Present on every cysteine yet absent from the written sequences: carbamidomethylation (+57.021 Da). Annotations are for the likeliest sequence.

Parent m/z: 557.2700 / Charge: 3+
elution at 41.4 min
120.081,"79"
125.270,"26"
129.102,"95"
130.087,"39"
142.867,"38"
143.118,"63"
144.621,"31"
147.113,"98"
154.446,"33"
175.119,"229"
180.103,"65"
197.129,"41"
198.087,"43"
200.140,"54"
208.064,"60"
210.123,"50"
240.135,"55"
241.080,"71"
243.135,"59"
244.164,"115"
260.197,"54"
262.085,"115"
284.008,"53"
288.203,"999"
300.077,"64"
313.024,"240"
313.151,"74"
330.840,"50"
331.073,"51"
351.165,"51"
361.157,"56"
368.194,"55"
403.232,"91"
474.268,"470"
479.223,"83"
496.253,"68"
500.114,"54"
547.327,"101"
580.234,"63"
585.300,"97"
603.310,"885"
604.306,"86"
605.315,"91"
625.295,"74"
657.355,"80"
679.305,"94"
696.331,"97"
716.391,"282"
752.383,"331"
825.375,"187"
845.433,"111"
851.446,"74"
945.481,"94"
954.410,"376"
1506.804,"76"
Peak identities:
ion	m/z
y1	175.119
b2	240.135
internal EL	243.135
y2	288.203
b5²⁺	313.151
b3-NH3	351.165
b3	368.194
y3	403.232
y4	474.268
b4-NH3	479.223
b4	496.253
y5-H2O	585.300
y5	603.310
b5	625.295
b6-NH3	679.305
b6	696.331
y6	716.391
b7	825.375
y7	845.433
b8	954.410
Peptide call: [Gln->pyro-Glu]-QKQQEAEELEADIR
Confidence: near certain, 99%
Calculated monoisotopic mass: 1668.7955 Da
Matched intensity: 62%
Protein: Tripartite motif-containing protein 5 (TRIM5, Q9C035)
Residues whose order the peaks leave open: Q1-K2

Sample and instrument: Organism: Homo sapiens. The digesting enzyme was trypsin. Precursors were fragmented using HCD.